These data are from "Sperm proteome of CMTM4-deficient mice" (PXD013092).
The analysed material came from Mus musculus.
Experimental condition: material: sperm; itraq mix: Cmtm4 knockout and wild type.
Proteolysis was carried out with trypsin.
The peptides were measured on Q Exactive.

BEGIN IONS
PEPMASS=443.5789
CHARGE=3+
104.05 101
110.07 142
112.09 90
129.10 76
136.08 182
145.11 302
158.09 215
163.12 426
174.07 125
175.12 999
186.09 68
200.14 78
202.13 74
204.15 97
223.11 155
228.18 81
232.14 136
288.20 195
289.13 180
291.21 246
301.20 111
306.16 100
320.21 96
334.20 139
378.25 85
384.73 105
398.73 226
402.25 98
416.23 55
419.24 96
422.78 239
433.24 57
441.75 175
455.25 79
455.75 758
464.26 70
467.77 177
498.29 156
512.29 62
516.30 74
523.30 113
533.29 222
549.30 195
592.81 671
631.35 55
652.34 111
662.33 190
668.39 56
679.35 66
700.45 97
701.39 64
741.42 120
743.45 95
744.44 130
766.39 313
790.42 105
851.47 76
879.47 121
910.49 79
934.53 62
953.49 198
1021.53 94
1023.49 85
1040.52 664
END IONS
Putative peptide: [iTRAQ4plex]-SYK[iTRAQ4plex]ENIMR - very high, 99%
Mods: an iTRAQ 4-plex tag on the N-terminus and an iTRAQ 4-plex tag on K3
Molecular formula: C52[13C]6H97N15[15N]2O16S
Precursor mass error: -1.0 ppm
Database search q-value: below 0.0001
Observed mass: 1327.715 Da
Order not fixed by the main ion series: none
Assignments: 104.05 imm. M, 112.09 imm. R-NH3, 136.08 imm. Y, 145.11 cleaved tag, 158.09 y1-NH3+, 175.12 y1+, 204.15 a1+, 232.14 b1+, 289.13 y2-NH3+, 306.16 y2+, 334.20 b3++, 398.73 b4++, 419.24 y3+, 455.75 b5++, 467.77 y6++, 512.29 b6++, 533.29 y4+, 549.30 y7++, 662.33 y5+, 679.35 internal YK[iTRAQ4plex]EN, 910.49 b5+, 934.53 y6+